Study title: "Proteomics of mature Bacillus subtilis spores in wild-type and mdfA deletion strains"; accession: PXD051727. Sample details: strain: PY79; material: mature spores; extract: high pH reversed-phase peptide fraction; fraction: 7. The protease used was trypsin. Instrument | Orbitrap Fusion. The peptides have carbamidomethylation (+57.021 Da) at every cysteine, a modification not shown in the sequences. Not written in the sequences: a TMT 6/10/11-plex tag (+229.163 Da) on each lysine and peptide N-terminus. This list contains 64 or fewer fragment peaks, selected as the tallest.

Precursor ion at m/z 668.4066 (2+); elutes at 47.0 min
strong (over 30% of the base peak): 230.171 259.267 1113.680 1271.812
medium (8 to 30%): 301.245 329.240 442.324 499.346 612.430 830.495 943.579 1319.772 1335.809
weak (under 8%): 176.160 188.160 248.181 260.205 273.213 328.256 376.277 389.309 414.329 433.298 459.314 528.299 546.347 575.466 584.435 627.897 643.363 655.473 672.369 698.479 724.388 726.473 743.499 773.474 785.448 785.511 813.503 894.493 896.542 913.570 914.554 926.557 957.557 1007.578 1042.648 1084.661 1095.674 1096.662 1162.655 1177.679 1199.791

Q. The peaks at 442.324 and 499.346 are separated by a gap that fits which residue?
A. Subtraction gives 57.022, which matches the residue mass of glycine (G) (57.021).

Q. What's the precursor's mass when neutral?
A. (m/z − 1.00728) × 2 = 1334.799 Da.

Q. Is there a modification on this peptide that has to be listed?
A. Yes: oxidation on M7.

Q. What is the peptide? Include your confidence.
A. VIGINSM[Oxidation]K (secure, 99%)

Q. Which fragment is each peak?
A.
intact tag: 230.171
a1: 301.245
b1: 329.240
y1: 376.277
a2: 414.329
b2: 442.324
y2-64: 459.314
b3: 499.346
y3-64: 546.347
a4: 584.435
b4: 612.430
a5: 698.479
y4: 724.388
b5: 726.473
y5-64: 773.474
a6: 785.511
b6: 813.503
y6-64: 830.495
y6: 894.493
b7-64: 896.542
y7-64: 943.579
y7: 1007.578
parent: 1335.809